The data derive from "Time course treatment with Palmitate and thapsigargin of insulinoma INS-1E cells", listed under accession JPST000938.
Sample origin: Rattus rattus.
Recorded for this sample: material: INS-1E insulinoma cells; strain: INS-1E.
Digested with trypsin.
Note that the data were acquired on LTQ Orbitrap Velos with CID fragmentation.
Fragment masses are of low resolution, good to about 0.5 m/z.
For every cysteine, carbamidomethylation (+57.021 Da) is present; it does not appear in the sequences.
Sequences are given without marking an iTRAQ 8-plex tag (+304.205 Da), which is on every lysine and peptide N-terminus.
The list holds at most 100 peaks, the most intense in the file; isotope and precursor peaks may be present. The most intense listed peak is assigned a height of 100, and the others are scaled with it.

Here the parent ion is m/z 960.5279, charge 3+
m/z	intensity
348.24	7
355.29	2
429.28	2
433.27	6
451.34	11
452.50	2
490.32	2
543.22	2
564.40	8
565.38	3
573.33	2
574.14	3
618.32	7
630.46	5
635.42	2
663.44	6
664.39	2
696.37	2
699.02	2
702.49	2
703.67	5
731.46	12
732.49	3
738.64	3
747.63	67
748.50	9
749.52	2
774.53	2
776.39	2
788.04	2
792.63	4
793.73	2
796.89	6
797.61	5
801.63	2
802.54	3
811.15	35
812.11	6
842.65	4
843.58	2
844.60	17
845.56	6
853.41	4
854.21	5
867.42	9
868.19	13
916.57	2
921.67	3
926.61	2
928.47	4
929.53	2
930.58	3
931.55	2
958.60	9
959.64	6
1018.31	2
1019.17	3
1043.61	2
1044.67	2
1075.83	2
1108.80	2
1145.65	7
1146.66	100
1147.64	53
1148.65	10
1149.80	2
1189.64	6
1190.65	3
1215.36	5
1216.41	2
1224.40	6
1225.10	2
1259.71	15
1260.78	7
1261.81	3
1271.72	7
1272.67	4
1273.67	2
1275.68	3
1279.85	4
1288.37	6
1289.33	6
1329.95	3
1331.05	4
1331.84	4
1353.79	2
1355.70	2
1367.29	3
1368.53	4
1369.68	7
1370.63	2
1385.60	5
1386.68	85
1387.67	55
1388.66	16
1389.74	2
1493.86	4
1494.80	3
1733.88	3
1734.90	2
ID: QGQIINPSEDPHLPQEEVLK - firm, 99%
PTMs: only the fixed ones
Calculated mass: 2878.5650 Da
Backbone bonds with an ion: 14 of 19
Protein match: 2-oxoisovalerate dehydrogenase subunit alpha, mitochondrial (Bckdha, P11960)
Order taken from the database: N6-E9, P11-H12, P14-Q15
Labelled peaks: 451.34 (y1); 452.50 (y1 iso1); 490.32 (b2); 564.40 (y2); 565.38 (y2 iso1); 618.32 (b3); 630.46 (y8^2+); 663.44 (y3); 664.39 (y3 iso1); 731.46 (b4); 732.49 (b4 iso1); 747.63 (y10^2+); 774.53 (y4-H2O); 792.63 (y4); 793.73 (y4 iso1); 811.15 (b12^2+); 844.60 (b5); 845.56 (b5 iso1); 867.42 (b13^2+); 921.67 (y5); 930.58 (a6); 1146.66 (y7); 1147.64 (y7 iso1); 1224.40 (y19^2+); 1259.71 (y8); 1260.78 (y8 iso1); 1271.72 (b9); 1272.67 (b9 iso1); 1369.68 (b10-NH3); 1370.63 (b10-NH3 iso1); 1386.68 (b10); 1387.67 (b10 iso1); 1493.86 (y10); 1494.80 (y10 iso1); 1733.88 (b13); 1734.90 (b13 iso1)